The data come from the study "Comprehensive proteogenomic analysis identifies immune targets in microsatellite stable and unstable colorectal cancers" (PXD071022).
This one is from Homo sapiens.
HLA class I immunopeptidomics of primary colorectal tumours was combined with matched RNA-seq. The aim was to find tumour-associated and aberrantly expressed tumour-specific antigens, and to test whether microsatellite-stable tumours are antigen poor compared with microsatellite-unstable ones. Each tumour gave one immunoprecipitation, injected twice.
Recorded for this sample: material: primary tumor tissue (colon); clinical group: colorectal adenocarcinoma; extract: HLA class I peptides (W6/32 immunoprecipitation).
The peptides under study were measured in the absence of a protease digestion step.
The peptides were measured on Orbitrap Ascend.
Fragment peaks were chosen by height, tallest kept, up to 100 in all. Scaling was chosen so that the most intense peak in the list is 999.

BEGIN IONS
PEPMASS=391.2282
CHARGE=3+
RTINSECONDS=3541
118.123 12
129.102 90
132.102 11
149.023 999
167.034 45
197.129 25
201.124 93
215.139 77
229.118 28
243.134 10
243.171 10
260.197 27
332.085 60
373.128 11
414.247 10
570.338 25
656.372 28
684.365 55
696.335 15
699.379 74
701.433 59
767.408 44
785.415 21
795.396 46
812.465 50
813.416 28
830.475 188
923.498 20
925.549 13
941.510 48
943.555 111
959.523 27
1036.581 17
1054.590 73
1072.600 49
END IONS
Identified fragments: y1 at 132.102, y2 at 260.197, y6 at 701.433, y7 at 830.475, y8 at 943.555, y9 at 1072.600, b2 at 229.118, b7 at 813.416, y2-NH3 at 243.171, y7-H2O at 812.465, y8-H2O at 925.549, y9-H2O at 1054.590, b7-H2O at 795.396, a2 at 201.124, a7 at 785.415
Assignment: VEIEERGVKL (almost certain, 99%)
Monoisotopic mass: 1170.6608 Da | Precursor mass error: +1.6 ppm | Backbone bonds with an ion: 7 of 9 | Observed mass: 1170.663 Da